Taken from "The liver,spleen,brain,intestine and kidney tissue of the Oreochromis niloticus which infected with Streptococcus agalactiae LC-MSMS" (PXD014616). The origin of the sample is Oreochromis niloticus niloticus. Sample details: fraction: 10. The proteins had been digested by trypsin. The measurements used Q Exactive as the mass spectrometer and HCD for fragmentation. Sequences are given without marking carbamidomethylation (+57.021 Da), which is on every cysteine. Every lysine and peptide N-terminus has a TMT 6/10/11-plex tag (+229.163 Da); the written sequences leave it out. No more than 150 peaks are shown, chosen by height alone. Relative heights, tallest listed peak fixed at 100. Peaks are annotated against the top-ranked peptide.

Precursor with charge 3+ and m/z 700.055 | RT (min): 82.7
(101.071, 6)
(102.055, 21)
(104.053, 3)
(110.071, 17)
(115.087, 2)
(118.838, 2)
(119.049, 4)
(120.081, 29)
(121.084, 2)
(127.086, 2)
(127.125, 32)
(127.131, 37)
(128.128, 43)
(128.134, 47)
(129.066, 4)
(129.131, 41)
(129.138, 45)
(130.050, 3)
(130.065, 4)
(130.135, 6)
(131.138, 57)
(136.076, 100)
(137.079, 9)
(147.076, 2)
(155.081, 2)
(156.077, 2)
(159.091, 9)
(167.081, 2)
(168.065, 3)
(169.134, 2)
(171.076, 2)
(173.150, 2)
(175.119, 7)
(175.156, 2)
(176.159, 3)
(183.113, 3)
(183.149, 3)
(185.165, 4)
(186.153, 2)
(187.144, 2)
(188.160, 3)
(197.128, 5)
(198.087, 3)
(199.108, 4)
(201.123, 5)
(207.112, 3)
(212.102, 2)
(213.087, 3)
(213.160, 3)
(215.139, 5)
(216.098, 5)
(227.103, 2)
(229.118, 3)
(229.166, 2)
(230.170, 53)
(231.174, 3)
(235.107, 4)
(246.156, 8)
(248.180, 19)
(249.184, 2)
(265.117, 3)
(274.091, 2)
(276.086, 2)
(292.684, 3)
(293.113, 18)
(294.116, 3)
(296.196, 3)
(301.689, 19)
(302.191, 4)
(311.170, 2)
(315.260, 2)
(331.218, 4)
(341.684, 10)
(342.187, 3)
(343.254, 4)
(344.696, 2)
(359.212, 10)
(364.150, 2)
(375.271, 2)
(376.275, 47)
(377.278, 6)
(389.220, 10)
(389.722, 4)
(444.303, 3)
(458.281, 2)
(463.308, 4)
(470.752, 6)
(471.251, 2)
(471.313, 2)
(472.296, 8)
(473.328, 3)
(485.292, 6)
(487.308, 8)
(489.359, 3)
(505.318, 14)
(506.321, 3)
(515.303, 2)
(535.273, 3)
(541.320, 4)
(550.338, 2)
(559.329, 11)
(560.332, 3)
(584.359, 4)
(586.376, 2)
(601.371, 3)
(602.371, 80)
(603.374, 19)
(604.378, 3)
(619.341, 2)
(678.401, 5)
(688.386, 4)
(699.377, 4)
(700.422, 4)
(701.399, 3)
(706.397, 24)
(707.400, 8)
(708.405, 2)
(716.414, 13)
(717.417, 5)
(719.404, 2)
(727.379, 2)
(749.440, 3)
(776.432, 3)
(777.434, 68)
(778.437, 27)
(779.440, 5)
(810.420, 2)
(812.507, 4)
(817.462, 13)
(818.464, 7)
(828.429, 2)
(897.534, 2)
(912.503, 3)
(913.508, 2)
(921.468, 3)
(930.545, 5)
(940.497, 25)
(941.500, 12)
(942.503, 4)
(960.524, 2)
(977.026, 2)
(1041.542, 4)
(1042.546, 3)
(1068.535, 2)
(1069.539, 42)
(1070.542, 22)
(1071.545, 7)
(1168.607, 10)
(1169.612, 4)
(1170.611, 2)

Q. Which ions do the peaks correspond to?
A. 102.055 = immonium E, 120.081 = immonium F, 121.084 = immonium F iso1, 127.125 = tag reporter, 127.131 = tag reporter, 128.128 = tag reporter, 128.134 = tag reporter, 129.131 = tag reporter, 129.138 = tag reporter, 130.135 = tag reporter, 131.138 = tag reporter, 136.076 = immonium Y, 137.079 = immonium Y iso1, 183.113 = int(IS-H2O), 185.165 = int(VL-CO), 187.144 = int(LT-CO), 197.128 = int(LT-H2O), 198.087 = int(TN-H2O), 199.108 = int(PE-CO), 201.123 = int(IS), 207.112 = int(SF-CO), 212.102 = int(NP), 213.160 = int(VL), 215.139 = int(LT), 216.098 = int(TN), 227.103 = int(PE), 229.118 = int(EV), 230.170 = whole tag, 231.174 = whole tag iso1, 235.107 = int(SF), 265.117 = int(YE-CO), 292.684 = y3-H2O++, 293.113 = int(YE), 294.116 = int(YE) iso1, 301.689 = y3++, 302.191 = y3++ iso1, 331.218 = a1, 359.212 = b1, 364.150 = int(AYE), 376.275 = y1, 377.278 = y1 iso1, 444.303 = a2, 472.296 = b2, 487.308 = y2-H2O, 505.318 = y2, 506.321 = y2 iso1, 541.320 = b3-H2O, 559.329 = b3, 560.332 = b3 iso1, 584.359 = y3-H2O, 602.371 = y3, 603.374 = y3 iso1, 604.378 = y3 iso2, 678.401 = a4, 688.386 = b4-H2O, 706.397 = b4, 707.400 = b4 iso1, 708.405 = b4 iso2, 716.414 = y4, 717.417 = y4 iso1, 749.440 = a5, 777.434 = b5, 778.437 = b5 iso1, 779.440 = b5 iso2, 817.462 = y5, 818.464 = y5 iso1, 912.503 = a6, 913.508 = a6 iso1, 930.545 = y6, 940.497 = b6, 941.500 = b6 iso1, 942.503 = b6 iso2, 1041.542 = a7, 1042.546 = a7 iso1, 1069.539 = b7, 1070.542 = b7 iso1, 1071.545 = b7 iso2, 1168.607 = b8, 1169.612 = b8 iso1, 1170.611 = b8 iso2

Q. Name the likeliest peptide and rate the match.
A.
* EISFAYEVLTNPEK (99%)

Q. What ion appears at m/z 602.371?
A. Peak m/z 602.371 -> y3: the last 3 residues (PEK), charge 1+.

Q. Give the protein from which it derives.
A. DnaJ homolog subfamily A member 2 (DNAJA2, A0A669DFH2), residues 49 to 62.

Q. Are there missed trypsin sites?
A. No missed sites.

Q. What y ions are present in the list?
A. y1, y2, y3, y4, y5 and y6.